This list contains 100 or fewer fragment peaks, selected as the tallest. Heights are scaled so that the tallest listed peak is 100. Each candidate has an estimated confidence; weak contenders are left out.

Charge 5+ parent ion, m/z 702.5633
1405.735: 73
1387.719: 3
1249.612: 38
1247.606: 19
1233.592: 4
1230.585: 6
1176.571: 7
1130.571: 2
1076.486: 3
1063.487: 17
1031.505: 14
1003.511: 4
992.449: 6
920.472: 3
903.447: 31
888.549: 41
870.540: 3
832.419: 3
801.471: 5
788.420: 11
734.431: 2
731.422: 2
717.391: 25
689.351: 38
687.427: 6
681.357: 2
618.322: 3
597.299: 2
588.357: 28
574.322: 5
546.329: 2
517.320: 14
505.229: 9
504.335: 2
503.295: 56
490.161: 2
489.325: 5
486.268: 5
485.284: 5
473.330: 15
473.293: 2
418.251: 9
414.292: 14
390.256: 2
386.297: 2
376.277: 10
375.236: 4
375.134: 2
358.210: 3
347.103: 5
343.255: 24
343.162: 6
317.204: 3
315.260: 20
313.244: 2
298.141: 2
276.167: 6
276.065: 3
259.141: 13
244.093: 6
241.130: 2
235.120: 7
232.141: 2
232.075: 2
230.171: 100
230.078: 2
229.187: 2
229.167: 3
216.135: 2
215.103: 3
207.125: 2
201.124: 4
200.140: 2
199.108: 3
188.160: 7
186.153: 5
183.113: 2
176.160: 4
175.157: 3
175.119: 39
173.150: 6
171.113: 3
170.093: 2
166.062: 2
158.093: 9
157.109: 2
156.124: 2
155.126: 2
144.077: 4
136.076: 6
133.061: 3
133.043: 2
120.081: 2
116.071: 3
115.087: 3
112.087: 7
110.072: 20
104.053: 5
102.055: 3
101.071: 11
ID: (tmt)-STVAVNMNDLGSQPHEDREPVDPTTK(tmt)GR
Certainty: 90%
Modified residues: a TMT 6/10/11-plex tag on the N-terminus and a TMT 6/10/11-plex tag on K26
Elemental formula: C141[13C]8H244N42[15N]2O51S
Theoretical neutral mass: 3507.7782 Da
Precursor error: +0.5 ppm
Backbone bonds with an ion: 9 of 27
Protein: Inositol 1,4,5-trisphosphate-gated calcium channel ITPR3 (ITPR3, Q14573)
Location: 1802-1829
Taxon: Homo sapiens
Neutral mass: 3507.780 Da
Stretches of unproven order: M7-D22, P23-K26
Ion assignments:
  101.071 imm. Q
  102.055 imm. E
  104.053 imm. M
  110.072 imm. H
  112.087 imm. R-NH3
  157.109 y1-H2O
  158.093 y1-NH3
  175.119 y1
  230.171 intact tag
  232.141 y2
  317.204 b1
  343.162 NDL internal
  390.256 a2
  418.251 b2
  489.325 a3
  517.320 b3
  588.357 b4
  687.427 b5
  801.471 b6
  870.540 y6-H2O
  888.549 y6
  903.447 y22^3+

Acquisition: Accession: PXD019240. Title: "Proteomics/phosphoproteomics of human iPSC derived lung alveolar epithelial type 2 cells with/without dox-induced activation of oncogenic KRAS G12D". Organism(s): Homo sapiens. Sample conditions: strain: iPSC line with NKX2-1 GFP and SFTPC tdTomato reporters; material: iPSC-derived alveolar epithelial type 2 cells; genotype: doxycycline-inducible KRAS G12D in AAVS1; extract: whole proteome; tmt mix: doxycycline vs vehicle. Enzyme used for proteolysis: trypsin. Instrument | Q Exactive HF-X. Peaks come from MaxQuant's processed lists, in which most multiply charged fragments are given as 1+.